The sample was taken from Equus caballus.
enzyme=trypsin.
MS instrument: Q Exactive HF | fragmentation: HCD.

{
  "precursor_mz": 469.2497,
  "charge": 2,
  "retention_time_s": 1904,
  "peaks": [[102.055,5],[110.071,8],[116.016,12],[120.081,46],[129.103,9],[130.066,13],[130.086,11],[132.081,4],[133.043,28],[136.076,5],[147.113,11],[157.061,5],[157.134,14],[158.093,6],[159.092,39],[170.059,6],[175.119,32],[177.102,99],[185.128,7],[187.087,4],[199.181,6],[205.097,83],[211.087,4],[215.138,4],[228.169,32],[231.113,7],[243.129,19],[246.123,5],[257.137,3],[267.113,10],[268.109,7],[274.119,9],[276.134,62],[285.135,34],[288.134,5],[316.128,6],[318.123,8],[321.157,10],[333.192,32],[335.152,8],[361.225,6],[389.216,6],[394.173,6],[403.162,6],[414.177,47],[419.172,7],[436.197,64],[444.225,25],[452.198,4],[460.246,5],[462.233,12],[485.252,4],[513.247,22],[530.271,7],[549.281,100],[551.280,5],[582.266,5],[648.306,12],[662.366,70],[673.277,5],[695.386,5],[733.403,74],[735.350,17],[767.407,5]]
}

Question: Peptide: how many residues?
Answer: 8 residues.

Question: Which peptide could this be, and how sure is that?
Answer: GFALITC(cam)R
Estimated probability: 99%

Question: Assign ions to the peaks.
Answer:
549.281,y4
177.102,a2
205.097,b2
733.403,y6
662.366,y5
436.197,y3
276.134,b3
120.081,imm F
175.119,y1
133.043,imm C(cam)
157.134,int(AL-CO)
335.152,y2
318.123,y2-NH3
419.172,y3-NH3
185.128,int(AL)
158.093,y1-NH3
361.225,a4
389.216,b4
460.246,parent-H2O^2
187.087,b2-H2O
215.138,int(IT)
Probable second peptide in the scan: FHEVC(cam)SWEWK (3+), giving y1 147.113, b2 285.135, y2 333.192, b3 414.177, y3 462.233, b4 513.247, b5 673.277, y5 735.350